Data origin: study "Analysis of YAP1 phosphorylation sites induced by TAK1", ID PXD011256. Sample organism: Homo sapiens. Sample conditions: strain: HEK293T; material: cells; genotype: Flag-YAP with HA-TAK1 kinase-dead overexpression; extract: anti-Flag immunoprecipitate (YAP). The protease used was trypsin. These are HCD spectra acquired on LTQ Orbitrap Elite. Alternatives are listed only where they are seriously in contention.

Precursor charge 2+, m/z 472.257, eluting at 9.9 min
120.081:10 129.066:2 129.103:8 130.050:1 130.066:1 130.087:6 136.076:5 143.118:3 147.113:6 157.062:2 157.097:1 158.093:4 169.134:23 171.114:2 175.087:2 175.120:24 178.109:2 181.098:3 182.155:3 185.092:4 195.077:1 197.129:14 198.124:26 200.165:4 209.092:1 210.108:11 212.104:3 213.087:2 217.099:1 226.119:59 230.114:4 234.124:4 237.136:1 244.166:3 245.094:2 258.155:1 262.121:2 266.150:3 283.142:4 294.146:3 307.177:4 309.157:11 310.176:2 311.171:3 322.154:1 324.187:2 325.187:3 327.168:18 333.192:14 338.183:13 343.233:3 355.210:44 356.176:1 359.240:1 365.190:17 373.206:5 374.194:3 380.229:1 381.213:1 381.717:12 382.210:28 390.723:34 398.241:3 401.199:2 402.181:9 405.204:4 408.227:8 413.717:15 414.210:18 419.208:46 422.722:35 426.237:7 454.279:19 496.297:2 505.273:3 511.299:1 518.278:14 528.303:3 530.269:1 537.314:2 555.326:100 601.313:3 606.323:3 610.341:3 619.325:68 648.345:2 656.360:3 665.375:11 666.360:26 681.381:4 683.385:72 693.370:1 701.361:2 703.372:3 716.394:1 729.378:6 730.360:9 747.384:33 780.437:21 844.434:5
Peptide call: VPQTVPM(ox)R 0.99
Bonds covered: 7 of 7 | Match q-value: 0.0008 | Protein: Transcriptional coactivator YAP1 (YAP1, P46937) | Position in protein: 80-87 | Protein's organism: Homo sapiens | Observed mass: 942.499 Da | Specificity: one end was not made by the enzyme | Residues whose order the peaks leave open: none
Fragment assignments:
  555.326 y(5)-CH4SO
  683.385 y(6)-CH4SO
  619.325 y(5)
  419.208 y(3)
  355.210 y(3)-CH4SO
  422.722 y(7)++
  390.723 y(7)-CH4SO++
  747.384 y(6)
  175.120 y(1)
  169.134 a(2)
  780.437 y(7)-CH4SO
  454.279 y(4)-CH4SO
  327.168 PQT internal
  414.210 y(7)-NH3++
  365.190 y(6)-H2O++
  413.717 y(7)-H2O++
  518.278 y(4)
  197.129 b(2)
  309.157 PQT-H2O internal
  730.360 y(6)-NH3
  402.181 y(3)-NH3
  408.227 b(4)-H2O
  426.237 b(4)
  729.378 y(6)-H2O
  844.434 y(7)
  158.093 y(1)-NH3
  307.177 b(3)-H2O
  398.241 a(4)
  325.187 b(3)
  374.194 y(6)++
  601.313 y(5)-H2O
  401.199 y(3)-H2O
  322.154 y(2)
  258.155 y(2)-CH4SO